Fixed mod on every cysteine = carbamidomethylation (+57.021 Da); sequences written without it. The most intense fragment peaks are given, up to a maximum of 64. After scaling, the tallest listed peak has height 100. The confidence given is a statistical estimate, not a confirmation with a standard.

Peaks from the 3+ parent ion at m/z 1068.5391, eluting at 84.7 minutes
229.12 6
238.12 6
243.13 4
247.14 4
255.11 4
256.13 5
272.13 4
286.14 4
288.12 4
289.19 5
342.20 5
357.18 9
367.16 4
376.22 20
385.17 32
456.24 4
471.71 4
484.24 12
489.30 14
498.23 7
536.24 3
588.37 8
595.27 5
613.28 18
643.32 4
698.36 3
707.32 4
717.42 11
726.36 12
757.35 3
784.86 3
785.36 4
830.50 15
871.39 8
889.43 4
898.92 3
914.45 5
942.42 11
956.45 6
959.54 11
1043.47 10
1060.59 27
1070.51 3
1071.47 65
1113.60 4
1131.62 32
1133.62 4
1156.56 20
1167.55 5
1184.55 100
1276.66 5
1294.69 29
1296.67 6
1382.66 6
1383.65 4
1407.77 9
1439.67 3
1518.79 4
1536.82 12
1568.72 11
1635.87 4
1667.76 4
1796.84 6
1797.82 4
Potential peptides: {"DRP[+15.9949]DGTVNGELPTGEIELYATEIEVLSAAK": "70%"}
Observed mass: 3202.595 Da
Marked peaks: 238.12 (int. PTG-H2O) | 255.11 (b2-NH3) | 256.13 (int. PTG) | 272.13 (b2) | 288.12 (int. TGE) | 289.19 (y3) | 342.20 (int. IEV) | 376.22 (y4) | 385.17 (int. PTGE) | 489.30 (y5) | 588.37 (y6) | 717.42 (y7) | 757.35 (b7) | 830.50 (y8) | 871.39 (b8) | 898.92 (b17++) | 959.54 (y9) | 1060.59 (y10) | 1131.62 (y11) | 1294.69 (y12) | 1407.77 (y13) | 1536.82 (y14) | 1796.84 (b17)

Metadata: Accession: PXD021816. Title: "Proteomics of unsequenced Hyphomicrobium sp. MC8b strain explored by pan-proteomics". Source organism: Hyphomicrobium sp. MC8b. Experimental condition: strain: MC8b; material: cells; medium: mineral minimal medium; time: exponential phase; genome: PRJEB40967. Proteolytic enzyme: trypsin. Instrument used: Q Exactive HF.